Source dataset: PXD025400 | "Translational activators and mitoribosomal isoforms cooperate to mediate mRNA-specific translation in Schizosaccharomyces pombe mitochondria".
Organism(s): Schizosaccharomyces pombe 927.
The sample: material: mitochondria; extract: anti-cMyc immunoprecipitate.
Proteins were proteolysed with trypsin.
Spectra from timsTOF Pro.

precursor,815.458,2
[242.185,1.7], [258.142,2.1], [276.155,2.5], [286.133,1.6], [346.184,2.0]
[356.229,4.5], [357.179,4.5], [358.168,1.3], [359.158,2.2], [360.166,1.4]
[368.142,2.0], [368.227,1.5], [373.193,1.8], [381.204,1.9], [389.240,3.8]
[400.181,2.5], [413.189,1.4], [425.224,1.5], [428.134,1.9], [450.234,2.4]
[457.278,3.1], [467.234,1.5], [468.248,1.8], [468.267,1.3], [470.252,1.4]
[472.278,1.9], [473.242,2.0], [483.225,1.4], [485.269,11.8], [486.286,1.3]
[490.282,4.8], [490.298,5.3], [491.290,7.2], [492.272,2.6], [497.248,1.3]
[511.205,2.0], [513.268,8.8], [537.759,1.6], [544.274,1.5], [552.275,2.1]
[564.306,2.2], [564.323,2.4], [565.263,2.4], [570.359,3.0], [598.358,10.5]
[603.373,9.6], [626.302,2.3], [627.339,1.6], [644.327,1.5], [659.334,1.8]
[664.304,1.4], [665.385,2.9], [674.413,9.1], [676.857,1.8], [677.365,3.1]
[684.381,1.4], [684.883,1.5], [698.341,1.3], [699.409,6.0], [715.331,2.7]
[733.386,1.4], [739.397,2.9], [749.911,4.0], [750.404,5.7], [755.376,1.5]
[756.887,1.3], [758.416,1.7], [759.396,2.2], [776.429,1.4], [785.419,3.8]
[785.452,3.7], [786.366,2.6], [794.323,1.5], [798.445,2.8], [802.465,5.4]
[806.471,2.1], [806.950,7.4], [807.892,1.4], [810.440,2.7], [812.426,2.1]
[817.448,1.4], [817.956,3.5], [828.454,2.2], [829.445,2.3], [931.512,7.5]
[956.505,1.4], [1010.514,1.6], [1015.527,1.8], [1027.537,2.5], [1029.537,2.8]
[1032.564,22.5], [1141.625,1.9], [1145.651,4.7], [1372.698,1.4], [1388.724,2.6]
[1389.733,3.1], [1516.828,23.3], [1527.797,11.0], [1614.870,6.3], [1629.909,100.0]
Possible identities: {"LKNELTEQAITLEK": 0.99}
Modified residues: none
Cleavages seen: 12 of 13
Protein match: MICOS complex subunit mic60 (mic60, O59725)
Location: 310-323
Protein's organism: Schizosaccharomyces pombe
What each peak is: 276.155 = y2, 389.240 = y3, 490.282 = y4, 603.373 = y5, 674.413 = y6, 802.465 = y7, 931.512 = y8, 1032.564 = y9, 1145.651 = y10, 1388.724 = y12, 1516.828 = y13, 242.185 = b2, 356.229 = b3, 485.269 = b4, 598.358 = b5, 699.409 = b6, 828.454 = b7, 956.505 = b8, 1027.537 = b9, 258.142 = y2-H2O, 472.278 = y4-H2O, 785.452 = y7-NH3, 1015.527 = y9-NH3, 564.323 = y10-H2O²⁺, 749.911 = y13-H2O²⁺, 750.404 = y13-NH3²⁺, 468.248 = b4-NH3, 810.440 = b7-H2O, 1010.514 = b9-NH3, 733.386 = b13-H2O²⁺, 457.278 = a4, 570.359 = a5, 806.950 = precursor-NH3²⁺, 1629.909 = precursor, 357.179 = internal NEL, 359.158 = internal TEQ, 1389.733 = y12 M+1